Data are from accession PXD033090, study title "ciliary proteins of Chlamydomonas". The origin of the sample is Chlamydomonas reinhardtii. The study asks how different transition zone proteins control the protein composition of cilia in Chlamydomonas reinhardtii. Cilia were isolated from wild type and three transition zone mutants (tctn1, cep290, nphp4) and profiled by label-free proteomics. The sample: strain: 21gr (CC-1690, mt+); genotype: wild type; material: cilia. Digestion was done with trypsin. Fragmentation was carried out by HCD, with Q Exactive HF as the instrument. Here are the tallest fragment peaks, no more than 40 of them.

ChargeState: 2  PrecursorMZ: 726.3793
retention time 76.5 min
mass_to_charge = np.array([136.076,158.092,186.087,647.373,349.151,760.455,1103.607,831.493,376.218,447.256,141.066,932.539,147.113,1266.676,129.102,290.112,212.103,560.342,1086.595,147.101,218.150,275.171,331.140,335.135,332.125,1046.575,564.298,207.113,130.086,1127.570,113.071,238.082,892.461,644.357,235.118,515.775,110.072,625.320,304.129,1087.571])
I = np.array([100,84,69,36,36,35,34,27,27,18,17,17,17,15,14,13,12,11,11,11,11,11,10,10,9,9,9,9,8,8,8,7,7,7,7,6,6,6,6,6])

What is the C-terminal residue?
Lysine (K)

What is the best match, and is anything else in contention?
NAYGNTALSLATGAK (prob. 0.99)

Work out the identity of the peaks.
129.102 is y1-H2O | 130.086 is y1-NH3 | 136.076 is immonium Y | 147.113 is y1 | 158.092 is a2 | 186.087 is b2 | 218.150 is y2 | 275.171 is y3 | 331.140 is b3-H2O | 332.125 is b3-NH3 | 335.135 is int(YGN) | 349.151 is b3 | 376.218 is y4 | 447.256 is y5 | 560.342 is y6 | 625.320 is y13-NH3++ | 647.373 is y7 | 760.455 is y8 | 831.493 is y9 | 932.539 is y10 | 1046.575 is y11 | 1103.607 is y12 | 1266.676 is y13

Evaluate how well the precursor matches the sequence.
The m/z calculates to 726.3781, so the error is +1.7 ppm.

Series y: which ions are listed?
y1, y2, y3, y4, y5, y6, y7, y8, y9, y10, y11, y12 and y13.